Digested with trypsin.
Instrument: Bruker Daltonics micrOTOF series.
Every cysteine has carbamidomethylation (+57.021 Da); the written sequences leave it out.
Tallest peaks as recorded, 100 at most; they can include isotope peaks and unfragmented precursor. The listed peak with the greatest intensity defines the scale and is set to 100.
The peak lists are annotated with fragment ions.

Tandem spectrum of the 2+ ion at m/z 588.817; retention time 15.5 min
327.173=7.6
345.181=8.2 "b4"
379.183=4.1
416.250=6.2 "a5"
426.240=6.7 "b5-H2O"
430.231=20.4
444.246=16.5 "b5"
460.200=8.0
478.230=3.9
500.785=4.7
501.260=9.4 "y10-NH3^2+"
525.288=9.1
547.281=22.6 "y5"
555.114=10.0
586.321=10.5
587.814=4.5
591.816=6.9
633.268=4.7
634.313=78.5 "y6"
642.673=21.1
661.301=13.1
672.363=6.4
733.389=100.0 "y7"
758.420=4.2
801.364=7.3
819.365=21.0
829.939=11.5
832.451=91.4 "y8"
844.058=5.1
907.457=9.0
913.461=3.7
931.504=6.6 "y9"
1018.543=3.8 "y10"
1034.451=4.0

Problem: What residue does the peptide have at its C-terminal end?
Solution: Arginine (R).

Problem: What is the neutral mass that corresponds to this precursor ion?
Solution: By the relation M = (m/z − 1.00728) × 2, M is 1175.619 Da.

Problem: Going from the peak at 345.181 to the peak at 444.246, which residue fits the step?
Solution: Gap: 99.065 | Match: valine (V) | Residue mass: 99.068

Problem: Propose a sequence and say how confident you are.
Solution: ASSVVVSGTDVR
Assignment confidence: 0.99

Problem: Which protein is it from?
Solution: Fumarylacetoacetase (P43SY_001880, A0AAD5Q636, Pythium insidiosum), residues 217 to 228.

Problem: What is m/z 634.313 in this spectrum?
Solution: Ion: y6. m/z: 634.313. Corresponds to the last 6 residues (SGTDVR), charge 1+.

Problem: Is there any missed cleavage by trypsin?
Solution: None present.